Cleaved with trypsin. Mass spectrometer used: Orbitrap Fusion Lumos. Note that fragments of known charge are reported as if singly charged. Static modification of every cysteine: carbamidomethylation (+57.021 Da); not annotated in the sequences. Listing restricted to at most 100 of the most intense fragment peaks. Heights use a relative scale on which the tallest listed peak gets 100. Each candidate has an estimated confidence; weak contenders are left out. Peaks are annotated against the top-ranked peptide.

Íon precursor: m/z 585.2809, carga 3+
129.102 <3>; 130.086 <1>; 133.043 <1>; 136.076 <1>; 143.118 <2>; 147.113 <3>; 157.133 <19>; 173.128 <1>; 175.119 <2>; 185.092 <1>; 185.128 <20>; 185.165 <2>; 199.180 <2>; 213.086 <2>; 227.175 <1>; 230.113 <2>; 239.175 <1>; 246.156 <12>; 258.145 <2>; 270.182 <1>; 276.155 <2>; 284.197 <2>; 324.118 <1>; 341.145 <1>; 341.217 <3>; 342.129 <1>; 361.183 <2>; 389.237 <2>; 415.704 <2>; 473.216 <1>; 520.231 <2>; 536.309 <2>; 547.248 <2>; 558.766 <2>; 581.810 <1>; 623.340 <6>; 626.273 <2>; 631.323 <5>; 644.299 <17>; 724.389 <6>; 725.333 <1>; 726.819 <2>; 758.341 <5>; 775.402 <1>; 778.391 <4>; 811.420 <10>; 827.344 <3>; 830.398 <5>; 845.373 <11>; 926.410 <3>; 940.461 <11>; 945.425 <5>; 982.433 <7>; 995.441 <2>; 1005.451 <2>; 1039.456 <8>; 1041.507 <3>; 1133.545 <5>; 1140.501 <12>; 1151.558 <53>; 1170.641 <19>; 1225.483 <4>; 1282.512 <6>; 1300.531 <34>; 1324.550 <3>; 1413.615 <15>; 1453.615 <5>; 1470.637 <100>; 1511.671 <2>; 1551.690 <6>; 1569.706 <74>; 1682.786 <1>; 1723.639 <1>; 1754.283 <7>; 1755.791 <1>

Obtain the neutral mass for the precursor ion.
1752.821 Da, the result of (m/z minus 1.00728) times 3.

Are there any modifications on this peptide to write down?
No, nothing to report.

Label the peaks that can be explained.
175.119 → y1
246.156 → y2
361.183 → y3
547.248 → y5
644.299 → y6
758.341 → y7
845.373 → y8
982.433 → y9
1039.456 → y10
520.231 → y10^2
1140.501 → y11
1300.531 → y12
1413.615 → y13
1470.637 → y14
1569.706 → y15
1682.786 → y16
185.128 → b2
284.197 → b3
341.217 → b4
1282.512 → y12-H2O
1453.615 → y14-NH3
726.819 → y14-H2O^2
1551.690 → y15-H2O
157.133 → a2
270.182 → LVG internal
133.043 → imm. C(cam)

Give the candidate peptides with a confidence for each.
ALVGICTGHSNPGEDAR
Estimated probability: 0.99

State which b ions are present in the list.
b2, b3 and b4.

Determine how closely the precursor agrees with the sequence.
The deviation from the calculated m/z of 585.2811 is -0.3 ppm.

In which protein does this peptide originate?
Raftlin (RFTN1, Q14699), residues 546 to 562.